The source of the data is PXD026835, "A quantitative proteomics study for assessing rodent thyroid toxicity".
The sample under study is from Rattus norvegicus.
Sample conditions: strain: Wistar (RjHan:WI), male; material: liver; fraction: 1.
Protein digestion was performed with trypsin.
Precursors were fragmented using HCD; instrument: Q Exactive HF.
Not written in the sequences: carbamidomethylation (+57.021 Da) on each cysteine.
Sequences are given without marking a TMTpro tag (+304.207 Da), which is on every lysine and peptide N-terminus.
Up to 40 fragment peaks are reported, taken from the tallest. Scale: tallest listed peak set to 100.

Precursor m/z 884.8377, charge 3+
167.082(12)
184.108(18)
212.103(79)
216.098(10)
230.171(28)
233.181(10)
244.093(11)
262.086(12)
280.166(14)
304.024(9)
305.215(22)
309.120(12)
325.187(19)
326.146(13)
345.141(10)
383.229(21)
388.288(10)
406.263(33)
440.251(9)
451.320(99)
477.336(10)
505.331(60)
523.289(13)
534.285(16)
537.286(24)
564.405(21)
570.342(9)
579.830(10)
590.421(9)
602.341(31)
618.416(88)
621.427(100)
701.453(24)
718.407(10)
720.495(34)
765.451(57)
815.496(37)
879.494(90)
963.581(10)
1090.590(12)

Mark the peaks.
451.320 (y1), 564.405 (y2), 621.427 (y3), 720.495 (y4), 963.581 (y6), 406.263 (b1), 505.331 (b2), 618.416 (b3), 765.451 (b4), 879.494 (b5), 1090.590 (b7), 701.453 (b4-CH4SO), 815.496 (b5-CH4SO), 477.336 (a2), 590.421 (a3), 184.108 (int. NP-CO), 212.103 (int. NP), 216.098 (int. TN), 244.093 (int. NE), 262.086 (int. M[Oxidation]N), 325.187 (int. PNI), 326.146 (int. NPN), 345.141 (int. TNE), 305.215 (whole tag)

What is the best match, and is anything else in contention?
TVLM[Oxidation]NPNIASVQTNEVGLK
Estimated confidence: 0.99

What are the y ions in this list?
y1, y2, y3, y4 and y6.

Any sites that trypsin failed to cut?
Zero missed sites.

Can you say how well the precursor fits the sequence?
Computed m/z 884.8344, giving +3.7 ppm error.